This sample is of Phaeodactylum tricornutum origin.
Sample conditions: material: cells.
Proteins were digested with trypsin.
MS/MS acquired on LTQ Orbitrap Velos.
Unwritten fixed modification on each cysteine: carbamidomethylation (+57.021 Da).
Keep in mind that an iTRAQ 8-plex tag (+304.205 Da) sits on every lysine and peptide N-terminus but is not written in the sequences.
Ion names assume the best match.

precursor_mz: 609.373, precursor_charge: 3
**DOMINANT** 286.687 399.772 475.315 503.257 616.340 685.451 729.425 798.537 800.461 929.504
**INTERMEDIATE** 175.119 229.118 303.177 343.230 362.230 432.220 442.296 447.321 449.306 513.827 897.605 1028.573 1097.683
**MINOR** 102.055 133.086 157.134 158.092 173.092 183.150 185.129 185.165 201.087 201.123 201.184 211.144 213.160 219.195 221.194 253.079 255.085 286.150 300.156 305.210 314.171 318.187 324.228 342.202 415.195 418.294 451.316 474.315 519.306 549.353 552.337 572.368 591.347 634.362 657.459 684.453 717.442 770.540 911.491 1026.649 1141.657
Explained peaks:
mz,ion
175.119,y1
303.177,y3
432.220,y4
503.257,y5
616.340,y6
729.425,y7
800.461,y8
929.504,y9
1028.573,y10
1141.657,y11
362.230,b1
475.315,b2
572.368,b3
685.451,b4
798.537,b5
897.605,b6
1026.649,b7
1097.683,b8
158.092,y1-17
286.150,y3-17
415.195,y4-17
911.491,y9-18
447.321,a2
657.459,a4
770.540,a5
157.134,internal AL-28
173.092,internal EA-28
183.150,internal IP-28
185.129,internal AL
185.165,internal LV-28
201.087,internal EA
201.123,internal VE-28
211.144,internal IP
213.160,internal LV
229.118,internal VE
300.156,internal VEA
314.171,internal EAL
324.228,internal IPL
342.202,internal LVE
552.337,internal PLLVE
102.055,immonium E
305.210,tag ion
ID: GIPLLVEALLAEGAR
Assignment confidence: 99%
Next best: -
Mods: only the fixed ones; Monoisotopic mass: 1825.0980 Da; Taxon: Phaeodactylum tricornutum